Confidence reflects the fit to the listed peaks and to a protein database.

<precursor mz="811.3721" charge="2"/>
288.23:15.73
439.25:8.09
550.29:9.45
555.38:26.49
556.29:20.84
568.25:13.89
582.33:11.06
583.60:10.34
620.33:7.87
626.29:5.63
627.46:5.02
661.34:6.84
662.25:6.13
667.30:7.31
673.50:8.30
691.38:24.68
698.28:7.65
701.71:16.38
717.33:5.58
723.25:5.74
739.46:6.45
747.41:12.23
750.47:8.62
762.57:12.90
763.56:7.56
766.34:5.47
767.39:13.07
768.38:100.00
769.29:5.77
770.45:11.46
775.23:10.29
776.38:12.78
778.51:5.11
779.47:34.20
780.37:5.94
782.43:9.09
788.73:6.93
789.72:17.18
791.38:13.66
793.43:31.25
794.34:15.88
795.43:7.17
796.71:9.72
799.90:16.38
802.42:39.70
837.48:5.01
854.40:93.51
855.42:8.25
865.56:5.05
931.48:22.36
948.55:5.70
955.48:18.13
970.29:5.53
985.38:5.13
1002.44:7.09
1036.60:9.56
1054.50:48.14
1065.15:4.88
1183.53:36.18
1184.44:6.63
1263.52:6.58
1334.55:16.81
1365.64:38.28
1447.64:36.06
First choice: (+229.16)-ENM(+15.99)AYTVEC(+47.98)LR
How sure: 90%
PTMs: a TMT 6/10/11-plex tag on the N-terminus, oxidation on M3 and trioxidation on C9 | Calculated mass: 1620.7326 Da | Precursor mass error: -1.8 ppm | Bond coverage: 9 of 10 | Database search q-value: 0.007 | Protein's organism: Homo sapiens | Precursor neutral mass: 1620.730 Da | Order not fixed by the main ion series: N2-M3
Annotation: 288.23 is y2, 439.25 is y3, 550.29 is y4-H2O, 568.25 is y4, 620.33 is b3, 667.30 is y5, 691.38 is b4, 768.38 is y6, 769.29 is y6 M+1, 802.42 is precursor-H2O++, 837.48 is b5-NH3, 854.40 is b5, 855.42 is b5 M+1, 931.48 is y7, 955.48 is b6, 985.38 is y8-NH3, 1002.44 is y8, 1036.60 is b7-H2O, 1054.50 is b7, 1183.53 is b8, 1184.44 is b8 M+1, 1263.52 is y10, 1334.55 is b9, 1447.64 is b10

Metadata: Taxon: Homo sapiens. Conditions of this sample: fraction: 5. Proteolytic enzyme: trypsin. Instrument used: Orbitrap Fusion Lumos. Fragmentation used: CID. Expect fragment mass errors of up to 0.5 m/z.